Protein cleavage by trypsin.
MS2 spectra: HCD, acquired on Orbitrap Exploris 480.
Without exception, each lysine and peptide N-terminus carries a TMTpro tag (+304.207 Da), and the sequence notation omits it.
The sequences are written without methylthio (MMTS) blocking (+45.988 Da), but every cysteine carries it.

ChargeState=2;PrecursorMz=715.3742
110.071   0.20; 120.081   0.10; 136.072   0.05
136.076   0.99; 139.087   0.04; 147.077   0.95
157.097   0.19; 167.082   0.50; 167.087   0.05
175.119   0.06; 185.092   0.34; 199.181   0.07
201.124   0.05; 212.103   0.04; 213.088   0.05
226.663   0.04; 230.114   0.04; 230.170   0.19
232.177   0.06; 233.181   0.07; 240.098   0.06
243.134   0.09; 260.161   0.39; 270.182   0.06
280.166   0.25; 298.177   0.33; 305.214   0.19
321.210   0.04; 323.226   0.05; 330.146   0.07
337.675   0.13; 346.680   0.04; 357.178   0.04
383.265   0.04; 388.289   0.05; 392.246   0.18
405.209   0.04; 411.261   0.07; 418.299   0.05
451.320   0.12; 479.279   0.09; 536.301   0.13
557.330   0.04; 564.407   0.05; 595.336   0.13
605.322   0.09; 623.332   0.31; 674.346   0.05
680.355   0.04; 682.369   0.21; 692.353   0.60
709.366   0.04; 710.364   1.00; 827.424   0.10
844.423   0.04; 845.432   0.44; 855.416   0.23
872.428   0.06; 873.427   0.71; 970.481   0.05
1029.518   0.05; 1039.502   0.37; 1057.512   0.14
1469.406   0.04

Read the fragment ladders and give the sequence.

Precursor record: m/z 715.3742 | charge 2+ | neutral mass 1428.734 Da.

y series from the C-terminal end, starting value H2O + H+ (19.018):
y1 147.077: +128.059 = Q
y2 260.161: +113.084 = L/I
y 557.330: +297.169 = an open gap
The gap from the last y ion to the whole peptide (MH+) is 872.41, which corresponds to an open gap

Starting from a proton (1.007), the b series reads from the N-terminus:
b1 392.246: +391.239 = S with the terminal +304.21
b2 479.279: +87.033 = S
b3 536.301: +57.022 = G
b4 623.332: +87.031 = S
b5 710.364: +87.032 = S
b6 873.427: +163.063 = Y
b7 970.481: +97.054 = P
b8 1057.512: +87.031 = S
Mass difference, last b ion to MH+ minus H2O: 354.22 = an open gap

The complement of y 260.161 lies 113.08 from b 1057.512: L/I

Match = SSGSSYPSLLQ, mass (calc.) = 1428.742 Da. Telling L from I takes more than these masses.

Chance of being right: 99%
Explained peaks:
  136.076 immonium Y
  147.077 y1
  157.097 int. PS-CO
  167.082 int. PS-H2O
  185.092 int. PS
  201.124 int. SL
  243.134 y2-NH3
  260.161 y2
  280.166 int. PSL-H2O
  298.177 int. PSL
  305.214 cleaved tag
  392.246 b1
  411.261 int. PSLL
  479.279 b2
  536.301 b3
  557.330 y5
  595.336 a4
  605.322 b4-H2O
  623.332 b4
  682.369 a5
  692.353 b5-H2O
  710.364 b5
  845.432 a6
  855.416 b6-H2O
  873.427 b6
  970.481 b7
  1029.518 a8
  1039.502 b8-H2O
  1057.512 b8